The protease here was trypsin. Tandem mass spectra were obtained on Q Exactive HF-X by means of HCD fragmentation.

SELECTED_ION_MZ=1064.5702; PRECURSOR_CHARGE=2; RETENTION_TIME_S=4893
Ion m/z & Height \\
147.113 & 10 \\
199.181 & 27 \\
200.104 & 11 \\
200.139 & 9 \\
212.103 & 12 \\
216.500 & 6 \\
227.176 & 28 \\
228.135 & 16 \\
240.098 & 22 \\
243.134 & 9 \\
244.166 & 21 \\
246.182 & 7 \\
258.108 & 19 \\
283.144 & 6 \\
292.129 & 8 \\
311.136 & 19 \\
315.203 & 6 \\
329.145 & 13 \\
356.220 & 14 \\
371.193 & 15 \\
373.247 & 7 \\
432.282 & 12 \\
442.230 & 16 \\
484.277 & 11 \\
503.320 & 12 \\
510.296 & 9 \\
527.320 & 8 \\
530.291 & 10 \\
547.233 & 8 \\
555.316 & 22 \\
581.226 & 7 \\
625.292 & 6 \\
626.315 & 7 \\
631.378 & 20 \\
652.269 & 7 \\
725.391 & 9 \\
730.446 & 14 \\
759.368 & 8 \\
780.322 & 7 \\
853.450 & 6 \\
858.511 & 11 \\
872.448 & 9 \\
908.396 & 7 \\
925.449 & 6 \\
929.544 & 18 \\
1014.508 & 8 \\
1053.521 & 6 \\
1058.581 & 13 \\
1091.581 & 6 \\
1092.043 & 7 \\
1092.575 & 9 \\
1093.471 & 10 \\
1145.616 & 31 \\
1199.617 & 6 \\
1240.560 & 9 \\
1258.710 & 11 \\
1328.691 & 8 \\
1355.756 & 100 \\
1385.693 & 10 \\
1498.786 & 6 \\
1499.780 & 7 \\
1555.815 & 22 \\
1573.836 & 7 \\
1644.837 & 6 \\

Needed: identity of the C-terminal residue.
It is lysine (K).

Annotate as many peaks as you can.
147.113 = y1, 246.182 = y2, 432.282 = y4, 503.320 = y5, 631.378 = y6, 730.446 = y7, 858.511 = y8, 929.544 = y9, 1058.581 = y10, 1145.616 = y11, 1258.710 = y12, 1355.756 = y13, 1573.836 = y14, 227.176 = b2, 356.220 = b3, 484.277 = b4, 555.316 = b5, 1555.815 = y14-H2O, 1053.521 = b9-NH3, 199.181 = a2, 527.320 = a5, 200.104 = internal QA, 200.139 = internal QV-CO, 228.135 = internal QV, 240.098 = internal EQ-H2O, 243.134 = internal LE, 258.108 = internal EQ, 311.136 = internal EQA-H2O, 329.145 = internal EQA, 371.193 = internal LEQ, 442.230 = internal LEQA, 626.315 = internal PLSEAQ

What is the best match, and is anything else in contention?
LLEQAW[+31.9898]PLSEAQVQASVVK
Match confidence: 90%

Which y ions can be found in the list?
y1, y2, y4, y5, y6, y7, y8, y9, y10, y11, y12, y13 and y14.